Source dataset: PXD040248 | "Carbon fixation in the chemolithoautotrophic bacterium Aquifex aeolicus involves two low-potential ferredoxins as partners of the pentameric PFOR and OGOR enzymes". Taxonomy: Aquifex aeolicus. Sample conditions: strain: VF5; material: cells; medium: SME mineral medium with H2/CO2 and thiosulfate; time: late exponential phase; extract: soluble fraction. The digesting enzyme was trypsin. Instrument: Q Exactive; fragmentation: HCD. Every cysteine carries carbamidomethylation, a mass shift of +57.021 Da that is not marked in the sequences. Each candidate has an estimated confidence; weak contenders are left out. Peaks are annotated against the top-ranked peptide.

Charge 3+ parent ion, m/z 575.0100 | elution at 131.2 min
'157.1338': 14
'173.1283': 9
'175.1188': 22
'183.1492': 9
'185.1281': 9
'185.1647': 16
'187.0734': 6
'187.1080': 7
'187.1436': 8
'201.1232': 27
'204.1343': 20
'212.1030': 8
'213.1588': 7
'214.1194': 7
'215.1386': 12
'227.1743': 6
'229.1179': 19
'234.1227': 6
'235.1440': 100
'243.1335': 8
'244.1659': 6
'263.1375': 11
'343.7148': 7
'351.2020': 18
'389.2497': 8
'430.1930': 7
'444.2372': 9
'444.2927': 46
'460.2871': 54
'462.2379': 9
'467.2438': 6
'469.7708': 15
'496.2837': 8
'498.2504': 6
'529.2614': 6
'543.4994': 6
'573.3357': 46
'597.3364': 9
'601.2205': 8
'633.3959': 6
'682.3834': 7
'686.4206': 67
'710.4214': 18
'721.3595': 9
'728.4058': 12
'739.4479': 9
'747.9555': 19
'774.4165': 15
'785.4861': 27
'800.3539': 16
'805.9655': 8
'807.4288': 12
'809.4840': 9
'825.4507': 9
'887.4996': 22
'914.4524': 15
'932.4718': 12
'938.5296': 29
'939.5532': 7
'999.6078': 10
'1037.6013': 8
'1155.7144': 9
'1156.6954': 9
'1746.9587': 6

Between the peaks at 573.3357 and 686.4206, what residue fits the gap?
The difference is 113.0849, which corresponds to leucine or isoleucine (L/I), residue mass 113.0841.

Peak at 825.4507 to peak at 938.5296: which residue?
The observed gap, 113.0789, agrees with the residue mass of leucine or isoleucine (L/I), 113.0841.

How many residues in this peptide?
Peptide length = 16 residues.

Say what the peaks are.
175.1188	y1+ +R
444.2927	y4+ +GVL
573.3357	y5+ +E
686.4206	y6+ +I
343.7148	y6++
785.4861	y7+ +V
999.6078	y9+ +TL
1155.7144	y11+ +GV
747.9555	y14++ +PNK
229.1179	b2+ +ID
825.4507	b8+
938.5296	b9+ +L
469.7708	b9++
1037.6013	b10+ +V
633.3959	y12-H2O++
739.4479	y14-NH3++
807.4288	b8-H2O+
201.1232	a2+
597.3364	int PNKGVT

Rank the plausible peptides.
{"IDPNKGVTLVIEGVLR": "confident, 99%"}

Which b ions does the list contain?
b2, b8, b9 and b10.

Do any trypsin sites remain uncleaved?
1, on the C-terminal side of K5.

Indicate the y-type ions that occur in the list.
y1, y4, y5, y6, y7, y9, y11 and y14.